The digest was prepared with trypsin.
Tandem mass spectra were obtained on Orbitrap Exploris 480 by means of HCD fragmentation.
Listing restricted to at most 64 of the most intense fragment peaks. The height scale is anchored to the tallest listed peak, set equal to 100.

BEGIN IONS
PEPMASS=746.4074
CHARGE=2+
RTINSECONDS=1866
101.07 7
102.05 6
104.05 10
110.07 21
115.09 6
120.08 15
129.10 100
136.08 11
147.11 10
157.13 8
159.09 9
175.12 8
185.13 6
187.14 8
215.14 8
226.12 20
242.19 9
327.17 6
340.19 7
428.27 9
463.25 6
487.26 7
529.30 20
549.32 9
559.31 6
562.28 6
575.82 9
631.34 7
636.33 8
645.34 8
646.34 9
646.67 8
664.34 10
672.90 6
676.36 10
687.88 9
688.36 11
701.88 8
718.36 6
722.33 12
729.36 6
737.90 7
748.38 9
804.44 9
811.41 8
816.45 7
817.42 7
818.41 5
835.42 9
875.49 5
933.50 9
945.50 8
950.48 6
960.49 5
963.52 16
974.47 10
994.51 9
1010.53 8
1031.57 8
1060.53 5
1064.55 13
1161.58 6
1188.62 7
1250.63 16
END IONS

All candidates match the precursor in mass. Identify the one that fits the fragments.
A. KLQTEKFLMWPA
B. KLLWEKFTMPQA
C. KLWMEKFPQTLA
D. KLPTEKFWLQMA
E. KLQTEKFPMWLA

C: KLWMEKFPQTLA.

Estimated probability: 0.99
Matched peaks: 529.30 [y_5], 676.36 [y_6], 933.50 [y_8], 1064.55 [y_9], 1250.63 [y_10], 242.19 [b_2], 428.27 [b_3], 559.31 [b_4], 688.36 [b_5], 816.45 [b_6], 963.52 [b_7], 1188.62 [b_9], 645.34 [b_10(2+)], 701.88 [b_11(2+)], 185.13 [y_2-H2O], 945.50 [b_7-H2O], 636.33 [b_10-H2O(2+)], 737.90 [p-NH3(2+)], 327.17 [int PQT], 101.07 [Imm-Q], 102.05 [Imm-E], 104.05 [Imm-M], 120.08 [Imm-F], 159.09 [Imm-W]